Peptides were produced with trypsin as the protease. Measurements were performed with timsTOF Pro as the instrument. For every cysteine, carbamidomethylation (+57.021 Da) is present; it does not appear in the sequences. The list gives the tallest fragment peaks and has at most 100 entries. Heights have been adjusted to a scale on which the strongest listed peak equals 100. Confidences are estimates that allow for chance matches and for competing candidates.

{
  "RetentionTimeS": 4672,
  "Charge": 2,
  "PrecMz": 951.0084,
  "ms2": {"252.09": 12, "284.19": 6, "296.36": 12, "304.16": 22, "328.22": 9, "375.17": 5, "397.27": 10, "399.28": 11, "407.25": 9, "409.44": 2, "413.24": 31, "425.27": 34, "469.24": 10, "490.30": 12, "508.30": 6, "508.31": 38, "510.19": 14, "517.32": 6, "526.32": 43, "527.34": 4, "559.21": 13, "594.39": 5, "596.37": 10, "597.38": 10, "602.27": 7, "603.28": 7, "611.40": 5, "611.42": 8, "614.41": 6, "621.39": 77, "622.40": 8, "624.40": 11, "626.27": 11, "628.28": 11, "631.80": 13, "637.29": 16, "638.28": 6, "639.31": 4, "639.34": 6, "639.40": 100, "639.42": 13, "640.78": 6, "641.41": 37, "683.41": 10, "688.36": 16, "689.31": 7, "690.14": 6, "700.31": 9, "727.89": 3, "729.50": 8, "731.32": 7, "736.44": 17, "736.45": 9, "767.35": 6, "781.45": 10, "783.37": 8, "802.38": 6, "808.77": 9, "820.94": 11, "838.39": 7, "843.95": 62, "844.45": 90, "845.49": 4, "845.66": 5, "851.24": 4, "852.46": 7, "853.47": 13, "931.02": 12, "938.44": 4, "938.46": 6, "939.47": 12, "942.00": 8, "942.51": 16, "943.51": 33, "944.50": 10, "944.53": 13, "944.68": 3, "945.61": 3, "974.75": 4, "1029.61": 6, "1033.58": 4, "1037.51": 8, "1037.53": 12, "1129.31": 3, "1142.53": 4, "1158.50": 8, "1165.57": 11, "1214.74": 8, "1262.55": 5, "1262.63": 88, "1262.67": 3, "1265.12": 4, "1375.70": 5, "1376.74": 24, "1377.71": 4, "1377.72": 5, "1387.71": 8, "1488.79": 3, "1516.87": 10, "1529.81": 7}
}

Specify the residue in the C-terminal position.
Arginine, symbol R.

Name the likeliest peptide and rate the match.
TLPTLLPQVSTIFADER, probability 99%

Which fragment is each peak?
mz,ion
304.16,y2
413.24,b4
425.27,LPTL internal
508.31,b5-H2O
526.32,b5
611.40,a6
621.39,b6-H2O
637.29,y5
639.40,b6
688.36,y12^2+
736.45,b7
843.95,y15^2+
844.45,y15^2+ isotope
938.46,y8
942.00,parent-H2O^2+
942.51,parent-NH3^2+
1033.58,b10-NH3
1037.53,y9
1165.57,y10
1262.63,y11
1375.70,y12
1488.79,y13

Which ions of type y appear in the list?
y2, y5, y8, y9, y10, y11, y12, y13 and y15.